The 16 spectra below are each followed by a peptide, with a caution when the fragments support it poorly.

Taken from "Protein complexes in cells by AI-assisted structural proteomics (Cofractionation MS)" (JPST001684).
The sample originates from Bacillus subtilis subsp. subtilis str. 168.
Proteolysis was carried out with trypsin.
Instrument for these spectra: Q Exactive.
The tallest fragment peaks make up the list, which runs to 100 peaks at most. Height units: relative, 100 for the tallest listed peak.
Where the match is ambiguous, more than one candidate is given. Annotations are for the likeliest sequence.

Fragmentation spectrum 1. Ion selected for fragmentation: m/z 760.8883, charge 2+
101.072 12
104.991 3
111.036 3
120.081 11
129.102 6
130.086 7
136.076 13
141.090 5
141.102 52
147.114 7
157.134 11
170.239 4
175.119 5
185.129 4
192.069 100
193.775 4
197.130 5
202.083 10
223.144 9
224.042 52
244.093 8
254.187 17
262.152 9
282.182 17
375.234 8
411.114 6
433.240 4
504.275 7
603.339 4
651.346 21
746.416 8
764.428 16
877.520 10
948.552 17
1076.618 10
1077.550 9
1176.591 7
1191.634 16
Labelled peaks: y5 at 651.346; y8 at 948.552; y6 at 764.428; y10 at 1191.634; immonium Q at 101.072; immonium F at 120.081; b2 at 202.083; y7 at 877.520; y9 at 1076.618; y2 at 262.152; y6-H2O at 746.416; y3 at 375.234; y4 at 504.275; y1 at 175.119
Assignment: SNQDQALIFELSR, probability 99%
Species: Bacillus subtilis
Order not shown by the fragments: S1-N2

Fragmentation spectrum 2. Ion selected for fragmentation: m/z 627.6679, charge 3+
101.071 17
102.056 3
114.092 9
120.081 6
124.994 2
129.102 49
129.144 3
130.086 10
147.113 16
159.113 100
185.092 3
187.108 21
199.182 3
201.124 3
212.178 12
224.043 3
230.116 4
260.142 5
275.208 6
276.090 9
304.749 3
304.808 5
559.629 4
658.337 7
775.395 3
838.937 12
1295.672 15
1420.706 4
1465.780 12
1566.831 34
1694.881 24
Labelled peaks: a2 at 159.113; y1-H2O at 129.102; y14 at 1566.831; y15 at 1694.881; b2 at 187.108; immonium Q at 101.071; y1 at 147.113; y11 at 1295.672; y13 at 1465.780; y15-H2O^2 at 838.937; y1-NH3 at 130.086; y2 at 275.208; int(MK) at 260.142; immonium E at 102.056
Assignment: SVQTAVGDRYVVEAMKK, probability 90%
Species: Bacillus subtilis
Order not shown by the fragments: S1-V2, A5-V6, G7-M15

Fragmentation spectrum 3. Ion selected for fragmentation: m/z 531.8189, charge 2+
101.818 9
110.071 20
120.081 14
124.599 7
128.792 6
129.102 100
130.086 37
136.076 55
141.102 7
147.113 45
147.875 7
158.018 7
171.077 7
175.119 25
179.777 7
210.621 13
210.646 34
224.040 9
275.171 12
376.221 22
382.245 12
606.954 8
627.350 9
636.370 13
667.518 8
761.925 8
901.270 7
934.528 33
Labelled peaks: y1-H2O at 129.102; y1 at 147.113; y1-NH3 at 130.086; y9 at 934.528; y4 at 376.221; immonium F at 120.081; y6 at 636.370; y3 at 275.171
Assignment: KGIQFITGAK, probability 99%
Species: Bacillus subtilis
Order not shown by the fragments: G2-Q4, F5-I6, G8-A9

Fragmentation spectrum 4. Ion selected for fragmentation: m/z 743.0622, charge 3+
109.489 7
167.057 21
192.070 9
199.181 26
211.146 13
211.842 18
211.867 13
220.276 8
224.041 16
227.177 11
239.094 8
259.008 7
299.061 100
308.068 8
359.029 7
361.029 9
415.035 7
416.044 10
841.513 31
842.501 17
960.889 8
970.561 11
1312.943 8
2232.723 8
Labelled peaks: y7 at 841.513; a2 at 199.181; b2 at 227.177; y8 at 970.561
Assignment: LINSETTQEQLEPIIEEIK, probability 60%; else something else, probability 40%

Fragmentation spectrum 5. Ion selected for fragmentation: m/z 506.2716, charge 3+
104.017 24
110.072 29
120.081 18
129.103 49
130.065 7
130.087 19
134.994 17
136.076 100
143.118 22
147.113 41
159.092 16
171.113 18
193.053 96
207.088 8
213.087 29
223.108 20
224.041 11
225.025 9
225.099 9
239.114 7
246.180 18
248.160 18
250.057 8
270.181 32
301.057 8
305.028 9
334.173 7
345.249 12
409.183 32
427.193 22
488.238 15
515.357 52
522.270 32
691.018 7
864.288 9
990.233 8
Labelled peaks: immonium Y at 136.076; y5 at 515.357; y1-H2O at 129.103; y1 at 147.113; int(GIV) at 270.181; b5-H2O at 522.270; b4-H2O at 409.183; immonium H at 110.072; int(PD) at 213.087; int(GI-CO) at 143.118; b4 at 427.193; y1-NH3 at 130.087; int(GI) at 171.113; y2 at 246.180; y3 at 345.249; int(HS) at 225.099; int(HS-H2O) at 207.088; int(YGI) at 334.173; int(TH) at 239.114
Assignment: TTHSIPDSYGIVVK, probability 90%
Species: Bacillus subtilis
Order not shown by the fragments: T1-S4, I5-Y9, G10-I11

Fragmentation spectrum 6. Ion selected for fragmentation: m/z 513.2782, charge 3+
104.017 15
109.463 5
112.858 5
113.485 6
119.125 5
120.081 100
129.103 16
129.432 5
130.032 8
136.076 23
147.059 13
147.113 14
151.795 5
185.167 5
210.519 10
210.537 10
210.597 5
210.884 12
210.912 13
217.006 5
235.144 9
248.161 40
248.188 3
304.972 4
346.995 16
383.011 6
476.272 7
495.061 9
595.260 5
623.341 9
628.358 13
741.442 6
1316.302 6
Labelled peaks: immonium F at 120.081; y2 at 248.161; y1-H2O at 129.103; y1 at 147.113; b5 at 628.358; y5 at 623.341; y4 at 476.272; b6 at 741.442
Assignment: FNRPIIC[+71.0371]FIDTK, probability 90%
Species: Bacillus subtilis

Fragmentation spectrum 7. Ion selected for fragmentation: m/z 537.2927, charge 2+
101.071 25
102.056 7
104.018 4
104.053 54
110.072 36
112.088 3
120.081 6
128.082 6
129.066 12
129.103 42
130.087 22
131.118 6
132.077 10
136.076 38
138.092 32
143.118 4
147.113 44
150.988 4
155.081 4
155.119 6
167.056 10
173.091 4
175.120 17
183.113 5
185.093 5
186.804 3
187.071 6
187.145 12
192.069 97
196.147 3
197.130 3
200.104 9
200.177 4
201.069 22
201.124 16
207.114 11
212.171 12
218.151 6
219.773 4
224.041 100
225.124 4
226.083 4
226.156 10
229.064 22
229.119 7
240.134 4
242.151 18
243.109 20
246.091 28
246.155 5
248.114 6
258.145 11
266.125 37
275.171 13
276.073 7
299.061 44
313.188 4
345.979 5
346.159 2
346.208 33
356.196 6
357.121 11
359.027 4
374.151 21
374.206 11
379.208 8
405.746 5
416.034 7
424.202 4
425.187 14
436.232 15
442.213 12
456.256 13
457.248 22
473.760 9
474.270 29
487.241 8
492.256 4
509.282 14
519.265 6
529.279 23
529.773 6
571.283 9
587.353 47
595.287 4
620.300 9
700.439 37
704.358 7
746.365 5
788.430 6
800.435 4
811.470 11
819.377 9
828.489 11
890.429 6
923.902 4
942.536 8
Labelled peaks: immonium M at 104.053; y5 at 587.353; y1 at 147.113; y1-H2O at 129.103; y6 at 700.439; y3 at 346.208; y4 at 474.270; b2 at 246.091; immonium Q at 101.071; b2-NH3 at 229.064; y4-NH3 at 457.248; y1-NH3 at 130.087; b3 at 374.151; y2 at 275.171; y4-H2O at 456.256; y2-NH3 at 258.145; y7-NH3 at 811.470; b3-NH3 at 357.121; y7 at 828.489; y8 at 942.536; b4 at 487.241; int(NQL) at 356.196; int(IQA) at 313.188; a3 at 346.159
Assignment: MNQLIQAQK, probability 99%
Species: Bacillus subtilis
Order not shown by the fragments: none

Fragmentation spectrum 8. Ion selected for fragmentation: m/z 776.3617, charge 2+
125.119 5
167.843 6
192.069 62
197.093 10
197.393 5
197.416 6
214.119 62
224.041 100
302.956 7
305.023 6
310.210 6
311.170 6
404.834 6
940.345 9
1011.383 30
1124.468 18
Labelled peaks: y8 at 1011.383; y7 at 940.345
Assignment: IAVEKAEGEM[+15.9949]C[+71.0371]ER, probability 60%; else something else, probability 40%

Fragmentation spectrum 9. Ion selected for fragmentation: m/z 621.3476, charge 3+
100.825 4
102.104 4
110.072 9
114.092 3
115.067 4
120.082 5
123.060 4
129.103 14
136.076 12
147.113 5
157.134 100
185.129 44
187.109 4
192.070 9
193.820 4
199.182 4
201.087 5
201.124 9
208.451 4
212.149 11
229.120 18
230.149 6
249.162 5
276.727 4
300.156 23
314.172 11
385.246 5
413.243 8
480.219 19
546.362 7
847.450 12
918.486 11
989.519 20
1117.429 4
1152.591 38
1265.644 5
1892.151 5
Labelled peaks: a2 at 157.134; b2 at 185.129; y11 at 1152.591; int(VEA) at 300.156; y10 at 989.519; int(VE) at 229.120; y1-H2O at 129.103; y8 at 847.450; immonium Y at 136.076; y9 at 918.486; int(EAL) at 314.172; int(VE-CO) at 201.124; b4 at 413.243; y5 at 546.362; int(TK) at 230.149; a4 at 385.246; y1 at 147.113; int(EA) at 201.087
Assignment: AIVEALLYAAGDEGLTKK, probability 90%
Species: Bacillus subtilis
Order not shown by the fragments: A1-I2, V3-E4, A5-L7, G11-E13, G14-K17

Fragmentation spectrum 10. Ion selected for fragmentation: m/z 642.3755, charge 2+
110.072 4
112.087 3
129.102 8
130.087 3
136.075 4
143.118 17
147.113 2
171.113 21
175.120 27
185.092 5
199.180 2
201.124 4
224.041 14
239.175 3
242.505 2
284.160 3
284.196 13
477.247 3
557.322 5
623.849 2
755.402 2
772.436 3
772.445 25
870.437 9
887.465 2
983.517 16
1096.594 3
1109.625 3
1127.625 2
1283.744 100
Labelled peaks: precursor at 1283.744; y1 at 175.120; y6 at 772.445; b2 at 171.113; a2 at 143.118; y8-NH3 at 983.517; b3 at 284.196; y7-NH3 at 870.437; y9^2 at 557.322; y9-NH3 at 1096.594; immonium R-NH3 at 112.087; b10 at 1109.625; y7 at 887.465; y6-NH3 at 755.402
Assignment: AVILDEQAIRR, probability 99%
Species: Bacillus subtilis
Order not shown by the fragments: A1-V2, E6-R10

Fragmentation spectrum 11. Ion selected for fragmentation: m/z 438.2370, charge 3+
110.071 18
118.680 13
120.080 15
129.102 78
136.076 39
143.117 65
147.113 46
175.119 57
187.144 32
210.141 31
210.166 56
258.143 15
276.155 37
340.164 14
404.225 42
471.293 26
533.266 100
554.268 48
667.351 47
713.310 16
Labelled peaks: y5 at 533.266; y1 at 175.119; b5 at 554.268; b6 at 667.351; y4 at 404.225
Assignment: NREPGLIESAAR, probability 90%
Species: Bacillus subtilis
Order not shown by the fragments: N1-G5, S9-A11

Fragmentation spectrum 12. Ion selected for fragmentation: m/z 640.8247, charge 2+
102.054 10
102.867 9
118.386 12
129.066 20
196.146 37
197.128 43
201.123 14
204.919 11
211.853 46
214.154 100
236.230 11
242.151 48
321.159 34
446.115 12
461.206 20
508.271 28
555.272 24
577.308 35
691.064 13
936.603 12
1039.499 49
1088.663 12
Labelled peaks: a2 at 214.154; y8 at 1039.499; b2 at 242.151; y2 at 321.159; y4 at 555.272; immonium E at 102.054
Assignment: QILQENPHC[+71.0371]K, probability 90%
Species: Bacillus subtilis

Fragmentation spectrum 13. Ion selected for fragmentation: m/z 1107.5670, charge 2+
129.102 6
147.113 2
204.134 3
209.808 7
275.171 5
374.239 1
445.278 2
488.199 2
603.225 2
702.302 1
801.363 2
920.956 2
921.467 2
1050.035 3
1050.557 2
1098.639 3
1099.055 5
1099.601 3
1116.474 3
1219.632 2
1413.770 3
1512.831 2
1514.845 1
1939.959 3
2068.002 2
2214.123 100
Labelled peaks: precursor at 2214.123; y1-H2O at 129.102; y3 at 275.171; precursor-NH3^2 at 1099.055; y14 at 1413.770; b10 at 1116.474; y2 at 204.134; y20^2 at 1050.035; b18 at 1939.959; y15 at 1512.831; b4 at 488.199; b20 at 2068.002; b7 at 801.363; y1 at 147.113; b5 at 603.225; b17^2 at 920.956; y5 at 445.278; b6 at 702.302; y4 at 374.239
Assignment: DKEDDVVEADIRGVVEAVAGK, probability 99%
Species: Bacillus subtilis
Order not shown by the fragments: K2-D4, E8-D10, I11-E16

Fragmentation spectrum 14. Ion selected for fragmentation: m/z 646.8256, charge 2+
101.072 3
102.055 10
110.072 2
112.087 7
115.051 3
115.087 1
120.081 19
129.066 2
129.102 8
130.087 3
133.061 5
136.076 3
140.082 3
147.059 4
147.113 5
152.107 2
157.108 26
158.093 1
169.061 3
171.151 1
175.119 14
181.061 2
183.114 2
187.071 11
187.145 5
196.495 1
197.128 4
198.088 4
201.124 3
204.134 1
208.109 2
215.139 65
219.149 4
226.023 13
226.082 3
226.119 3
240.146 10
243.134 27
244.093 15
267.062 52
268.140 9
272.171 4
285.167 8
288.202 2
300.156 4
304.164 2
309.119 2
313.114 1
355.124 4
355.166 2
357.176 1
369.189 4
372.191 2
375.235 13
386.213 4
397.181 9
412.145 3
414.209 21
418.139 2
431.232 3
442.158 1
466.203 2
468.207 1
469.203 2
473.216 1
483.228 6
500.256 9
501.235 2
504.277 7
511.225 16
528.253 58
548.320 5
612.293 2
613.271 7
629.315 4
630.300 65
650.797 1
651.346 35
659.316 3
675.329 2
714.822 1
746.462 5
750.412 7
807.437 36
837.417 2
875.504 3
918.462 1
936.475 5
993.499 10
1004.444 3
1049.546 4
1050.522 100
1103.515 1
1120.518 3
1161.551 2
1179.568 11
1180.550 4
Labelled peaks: y10 at 1050.522; a2 at 215.139; y7 at 807.437; y5 at 651.346; b2 at 243.134; y1-H2O at 157.108; immonium F at 120.081; int(EGG) at 244.093; y1 at 175.119; y3 at 375.235; int(EG) at 187.071; y11 at 1179.568; y9 at 993.499; immonium E at 102.055; y4 at 504.277; y6 at 750.412; immonium R-NH3 at 112.087; y8 at 936.475; b3 at 300.156; int(EGG-H2O) at 226.082; int(SI) at 201.124; int(EG-H2O) at 169.061; int(GG) at 115.051; y11-H2O at 1161.551; y2 at 288.202; int(GVF) at 304.164; int(SI-H2O) at 183.114; y8-H2O at 918.462; y1-NH3 at 158.093; b5-H2O at 468.207; b4 at 357.176
Assignment: LEGGEGVFESIR, probability 99%
Species: Bacillus subtilis
Order not shown by the fragments: none

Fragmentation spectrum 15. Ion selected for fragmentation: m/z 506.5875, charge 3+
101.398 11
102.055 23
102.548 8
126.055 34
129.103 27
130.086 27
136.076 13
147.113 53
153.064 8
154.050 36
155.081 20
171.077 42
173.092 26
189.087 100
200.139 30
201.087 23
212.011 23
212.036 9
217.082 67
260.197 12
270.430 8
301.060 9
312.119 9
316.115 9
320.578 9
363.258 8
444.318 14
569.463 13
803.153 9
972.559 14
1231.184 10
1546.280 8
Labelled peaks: a2 at 189.087; b2 at 217.082; y1 at 147.113; y1-H2O at 129.103; y1-NH3 at 130.086; int(EA-CO) at 173.092; int(EA) at 201.087; immonium E at 102.055; y8 at 972.559; y4 at 444.318; immonium Y at 136.076; y2 at 260.197; int(AED) at 316.115
Assignment: SEEAEDLYHALIK, probability 90%
Species: Bacillus subtilis
Order not shown by the fragments: S1-E2, E3-E5, D6-H9, A10-L11

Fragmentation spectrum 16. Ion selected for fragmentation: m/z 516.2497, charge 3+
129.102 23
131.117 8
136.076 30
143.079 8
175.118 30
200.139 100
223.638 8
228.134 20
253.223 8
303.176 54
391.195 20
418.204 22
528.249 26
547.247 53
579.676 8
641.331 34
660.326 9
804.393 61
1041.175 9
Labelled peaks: y3 at 303.176; y5 at 547.247; y1 at 175.118; y4 at 418.204; y6 at 660.326
Assignment: IQDKESDAIEDGAR, probability 90%
Species: Bacillus subtilis
Order not shown by the fragments: I1-A8, G12-A13